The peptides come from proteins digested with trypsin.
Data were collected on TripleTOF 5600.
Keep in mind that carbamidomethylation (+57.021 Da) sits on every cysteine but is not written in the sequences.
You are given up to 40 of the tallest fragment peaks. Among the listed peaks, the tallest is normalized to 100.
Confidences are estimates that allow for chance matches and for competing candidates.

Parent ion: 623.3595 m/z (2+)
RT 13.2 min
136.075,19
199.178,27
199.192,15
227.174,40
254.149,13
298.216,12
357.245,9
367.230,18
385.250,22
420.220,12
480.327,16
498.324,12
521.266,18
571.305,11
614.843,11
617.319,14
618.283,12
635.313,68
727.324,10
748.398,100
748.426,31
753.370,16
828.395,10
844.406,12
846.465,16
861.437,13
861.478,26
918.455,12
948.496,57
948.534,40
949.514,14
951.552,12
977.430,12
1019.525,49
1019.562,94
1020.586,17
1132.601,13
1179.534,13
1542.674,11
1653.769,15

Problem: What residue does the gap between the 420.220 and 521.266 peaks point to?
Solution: Peak-to-peak difference 101.046; matches threonine (T), residue mass 101.048.

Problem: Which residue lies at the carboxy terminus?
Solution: Arginine, R.

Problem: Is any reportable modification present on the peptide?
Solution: No.

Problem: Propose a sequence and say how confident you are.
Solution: LLASIINTSTGR 99%

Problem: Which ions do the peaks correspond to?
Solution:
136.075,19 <none>
199.178,27 <a2>
199.192,15 <none>
227.174,40 <b2>
254.149,13 <none>
298.216,12 <b3>
357.245,9 <none>
367.230,18 <b4-H2O>
385.250,22 <b4>
420.220,12 <y4>
480.327,16 <b5-H2O>
498.324,12 <b5>
521.266,18 <y5>
571.305,11 <none>
614.843,11 <p-NH3²⁺>
617.319,14 <none>
618.283,12 <y6-NH3>
635.313,68 <y6>
727.324,10 <none>
748.398,100 <y7>
748.426,31 <none>
753.370,16 <none>
828.395,10 <none>
844.406,12 <none>
846.465,16 <none>
861.437,13 <none>
861.478,26 <y8>
918.455,12 <none>
948.496,57 <y9>
948.534,40 <none>
949.514,14 <none>
951.552,12 <none>
977.430,12 <none>
1019.525,49 <none>
1019.562,94 <y10>
1020.586,17 <none>
1132.601,13 <none>
1179.534,13 <none>
1542.674,11 <none>
1653.769,15 <none>